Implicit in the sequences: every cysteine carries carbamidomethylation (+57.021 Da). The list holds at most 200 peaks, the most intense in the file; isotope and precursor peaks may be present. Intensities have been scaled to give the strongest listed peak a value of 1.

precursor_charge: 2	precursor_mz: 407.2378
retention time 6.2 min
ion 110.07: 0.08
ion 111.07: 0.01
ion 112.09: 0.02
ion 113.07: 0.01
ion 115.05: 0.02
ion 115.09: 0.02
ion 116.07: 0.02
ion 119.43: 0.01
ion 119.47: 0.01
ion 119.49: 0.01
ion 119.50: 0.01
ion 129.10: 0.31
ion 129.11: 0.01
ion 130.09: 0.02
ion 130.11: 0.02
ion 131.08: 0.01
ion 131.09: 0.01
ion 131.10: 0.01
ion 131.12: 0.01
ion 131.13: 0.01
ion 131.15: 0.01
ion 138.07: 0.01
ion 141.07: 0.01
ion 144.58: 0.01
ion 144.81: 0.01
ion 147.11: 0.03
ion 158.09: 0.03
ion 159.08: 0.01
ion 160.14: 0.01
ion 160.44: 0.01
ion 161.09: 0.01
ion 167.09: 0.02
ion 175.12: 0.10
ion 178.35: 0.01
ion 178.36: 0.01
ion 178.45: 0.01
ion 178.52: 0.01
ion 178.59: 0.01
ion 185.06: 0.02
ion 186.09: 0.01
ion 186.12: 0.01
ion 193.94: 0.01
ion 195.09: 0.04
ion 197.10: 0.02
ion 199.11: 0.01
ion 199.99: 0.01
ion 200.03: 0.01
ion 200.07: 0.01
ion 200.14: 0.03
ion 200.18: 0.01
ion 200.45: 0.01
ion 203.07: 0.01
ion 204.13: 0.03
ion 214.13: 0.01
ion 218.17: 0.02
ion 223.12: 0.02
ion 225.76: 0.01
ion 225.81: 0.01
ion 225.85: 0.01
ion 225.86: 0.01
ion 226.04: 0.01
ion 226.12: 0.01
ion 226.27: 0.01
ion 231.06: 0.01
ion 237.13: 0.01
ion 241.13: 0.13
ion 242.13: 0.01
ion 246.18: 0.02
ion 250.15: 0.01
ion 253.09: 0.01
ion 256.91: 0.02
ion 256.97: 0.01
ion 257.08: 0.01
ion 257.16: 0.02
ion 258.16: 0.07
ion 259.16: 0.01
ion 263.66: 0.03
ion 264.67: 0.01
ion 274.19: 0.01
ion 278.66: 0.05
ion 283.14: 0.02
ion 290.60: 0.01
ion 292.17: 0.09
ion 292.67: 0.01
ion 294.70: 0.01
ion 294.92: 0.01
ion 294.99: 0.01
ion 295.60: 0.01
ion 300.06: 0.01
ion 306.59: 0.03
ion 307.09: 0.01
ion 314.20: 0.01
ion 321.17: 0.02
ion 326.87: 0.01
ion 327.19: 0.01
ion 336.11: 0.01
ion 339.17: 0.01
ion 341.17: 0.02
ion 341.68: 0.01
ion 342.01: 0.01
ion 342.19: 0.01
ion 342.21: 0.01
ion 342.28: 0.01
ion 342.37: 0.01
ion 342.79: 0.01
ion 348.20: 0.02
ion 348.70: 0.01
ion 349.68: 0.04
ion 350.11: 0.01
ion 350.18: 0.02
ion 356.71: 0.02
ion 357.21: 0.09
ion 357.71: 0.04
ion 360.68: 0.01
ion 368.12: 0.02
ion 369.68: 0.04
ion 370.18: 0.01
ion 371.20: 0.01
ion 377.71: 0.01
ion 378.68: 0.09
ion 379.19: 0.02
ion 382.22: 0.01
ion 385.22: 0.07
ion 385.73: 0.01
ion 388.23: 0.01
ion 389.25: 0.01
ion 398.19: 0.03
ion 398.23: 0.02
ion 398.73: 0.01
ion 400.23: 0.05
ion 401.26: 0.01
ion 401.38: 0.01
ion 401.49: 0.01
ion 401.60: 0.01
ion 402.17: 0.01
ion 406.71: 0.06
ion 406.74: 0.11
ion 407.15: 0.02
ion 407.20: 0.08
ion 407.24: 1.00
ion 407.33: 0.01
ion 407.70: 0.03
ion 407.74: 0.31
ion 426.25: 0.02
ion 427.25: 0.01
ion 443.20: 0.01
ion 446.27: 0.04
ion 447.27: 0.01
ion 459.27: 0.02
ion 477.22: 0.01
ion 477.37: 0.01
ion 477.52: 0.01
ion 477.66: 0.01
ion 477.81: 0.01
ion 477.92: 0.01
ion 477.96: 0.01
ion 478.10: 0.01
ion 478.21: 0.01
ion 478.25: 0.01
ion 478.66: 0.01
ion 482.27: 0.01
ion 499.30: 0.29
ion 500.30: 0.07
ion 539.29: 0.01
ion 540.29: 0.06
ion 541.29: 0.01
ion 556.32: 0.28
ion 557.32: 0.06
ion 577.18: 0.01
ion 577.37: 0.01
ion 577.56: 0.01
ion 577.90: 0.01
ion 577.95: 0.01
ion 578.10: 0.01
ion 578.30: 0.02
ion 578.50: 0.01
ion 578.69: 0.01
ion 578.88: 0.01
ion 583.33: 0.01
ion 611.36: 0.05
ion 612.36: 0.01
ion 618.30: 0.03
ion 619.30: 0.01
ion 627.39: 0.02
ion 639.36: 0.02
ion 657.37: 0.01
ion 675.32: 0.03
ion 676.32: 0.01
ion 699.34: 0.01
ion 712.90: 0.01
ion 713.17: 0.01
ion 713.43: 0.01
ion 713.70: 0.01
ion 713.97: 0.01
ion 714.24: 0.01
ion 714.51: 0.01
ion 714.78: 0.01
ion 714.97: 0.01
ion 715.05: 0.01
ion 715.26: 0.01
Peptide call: TRPANVR [99%]
Molecular formula: C33H60N14O10
Precursor mass error: -0.8 ppm
Explained intensity: 41%
Cleavages seen: 6 of 6
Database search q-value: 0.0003
Protein match: Uncharacterized conserved protein (A0A0F7SNF2)
Location: 6-12
Taxon: Phaffia rhodozyma
Neutral mass: 812.461 Da
Interpreted peaks: 112.09 R-NH3 immonium; 158.09 y1-NH3+; 175.12 y1+; 241.13 b2-NH3+; 242.13 b2-NH3+ iso1; 257.16 y2-NH3+; 258.16 b2+; 259.16 b2+ iso1; 274.19 y2+; 278.66 y5++; 283.14 internal-PAN; 348.20 y6-NH3++; 348.70 y6-NH3++ iso1; 356.71 y6++; 371.20 y3-NH3+; 388.23 y3+; 398.23 precursor-H2O++; 398.73 precursor-NH3++; 407.24 precursor++; 407.74 precursor++ iso1; 426.25 b4+; 459.27 y4+; 539.29 y5-NH3+; 540.29 b5+; 541.29 b5+ iso1; 556.32 y5+; 557.32 y5+ iso1; 611.36 a6+; 612.36 a6+ iso1; 639.36 b6+

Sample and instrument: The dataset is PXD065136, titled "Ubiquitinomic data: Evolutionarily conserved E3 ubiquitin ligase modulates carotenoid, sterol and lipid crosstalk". Taxonomy: Phaffia rhodozyma. The sample: strain: CBS 6938; material: cells; time: 12 h culture; extract: K-ε-GG ubiquitin remnant peptide enrichment. Cleavage enzyme: trypsin. Instrument used: Q Exactive HF-X. Fragmentation used: HCD.